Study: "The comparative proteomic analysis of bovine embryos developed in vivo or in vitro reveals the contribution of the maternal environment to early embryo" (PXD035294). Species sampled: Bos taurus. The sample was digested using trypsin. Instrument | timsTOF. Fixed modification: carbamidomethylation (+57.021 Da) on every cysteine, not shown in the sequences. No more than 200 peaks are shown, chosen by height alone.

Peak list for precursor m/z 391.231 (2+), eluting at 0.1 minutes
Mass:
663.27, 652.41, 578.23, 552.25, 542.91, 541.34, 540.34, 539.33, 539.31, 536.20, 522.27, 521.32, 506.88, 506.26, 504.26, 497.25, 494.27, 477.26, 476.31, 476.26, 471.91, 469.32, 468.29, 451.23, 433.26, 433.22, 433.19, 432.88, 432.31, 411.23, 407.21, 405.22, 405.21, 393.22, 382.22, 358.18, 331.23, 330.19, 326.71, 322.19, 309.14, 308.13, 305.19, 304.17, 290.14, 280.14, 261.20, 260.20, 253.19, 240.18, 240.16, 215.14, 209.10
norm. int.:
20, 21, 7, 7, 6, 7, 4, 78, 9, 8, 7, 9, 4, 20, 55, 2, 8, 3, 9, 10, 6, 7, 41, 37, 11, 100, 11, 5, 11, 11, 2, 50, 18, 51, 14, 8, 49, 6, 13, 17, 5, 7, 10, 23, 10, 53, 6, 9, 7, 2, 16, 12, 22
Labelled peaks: 260.20 [y2], 331.23 [y3], 468.29 [y4], 539.33 [y5], 652.41 [y6], 326.71 [y6^2], 451.23 [b4], 522.27 [b5], 433.22 [b4-H2O], 504.26 [b5-H2O], 215.14 [a2], 494.27 [a5], 382.22 [p-H2O^2], 209.10 [internal AH], 280.14 [internal AHA], 322.19 [internal LAH], 393.22 [internal LAHA], 540.34 [y5+i]
Peptide call: ELAHALK
Certainty: near certain
PTMs: none; Monoisotopic mass: 780.4494 Da; Bonds covered: 5 of 6; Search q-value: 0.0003; Protein match: NLR family pyrin domain containing 13 (NLRP13, G3MYV6); Location: 948-954; Neutral mass: 780.447 Da; Residues the ladder does not order: L6-K7